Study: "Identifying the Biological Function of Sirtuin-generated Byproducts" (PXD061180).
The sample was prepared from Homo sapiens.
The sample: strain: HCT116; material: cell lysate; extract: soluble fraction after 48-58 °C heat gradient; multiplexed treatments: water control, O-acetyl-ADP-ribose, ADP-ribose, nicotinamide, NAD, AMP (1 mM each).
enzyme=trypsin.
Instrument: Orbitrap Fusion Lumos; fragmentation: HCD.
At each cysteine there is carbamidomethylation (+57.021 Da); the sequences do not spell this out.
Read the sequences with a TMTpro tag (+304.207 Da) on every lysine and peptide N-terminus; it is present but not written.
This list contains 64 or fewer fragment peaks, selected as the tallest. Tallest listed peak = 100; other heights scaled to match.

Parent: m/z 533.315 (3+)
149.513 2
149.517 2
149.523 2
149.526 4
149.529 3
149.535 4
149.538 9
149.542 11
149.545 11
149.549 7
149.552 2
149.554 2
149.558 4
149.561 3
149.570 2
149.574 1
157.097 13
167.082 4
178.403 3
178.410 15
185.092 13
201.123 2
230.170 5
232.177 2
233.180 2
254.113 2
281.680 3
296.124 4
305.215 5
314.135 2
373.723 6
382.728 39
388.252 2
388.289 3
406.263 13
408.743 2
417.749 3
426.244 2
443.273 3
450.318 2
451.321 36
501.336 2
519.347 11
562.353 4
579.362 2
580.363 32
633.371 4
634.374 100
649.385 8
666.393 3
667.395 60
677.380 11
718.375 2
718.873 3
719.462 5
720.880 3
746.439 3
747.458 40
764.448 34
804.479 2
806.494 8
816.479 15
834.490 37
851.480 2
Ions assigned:
ion	m/z
y1	451.321
y2	580.363
y3	667.395
y4	764.448
y4(2+)	382.728
y5	851.480
y5(2+)	426.244
b1	406.263
b2	519.347
b3	634.374
b4	747.458
b5	834.490
y2-18	562.353
y2-18(2+)	281.680
y3-18	649.385
y4-18	746.439
y4-18(2+)	373.723
b2-18	501.336
b5-18	816.479
a4	719.462
a5	806.494
int(SP-28)	157.097
int(SP-18)	167.082
int(SP)	185.092
int(LS)	201.123
int(PSE-18)	296.124
int(PSE)	314.135
cleaved tag	305.215
Possible peptides:
- TLDLSPSEK | confident
Elemental formula: C58[13C]14H122N12[15N]4O23; Calculated monoisotopic mass: 1596.9220 Da; Share of listed intensity explained: 78%; Protein: Spindlin interactor and repressor of chromatin-binding protein (SPINDOC, Q9BUA3); Residues: 117-125; Species: Homo sapiens; Measured neutral mass: 1596.923 Da; Specificity: one end was not made by the enzyme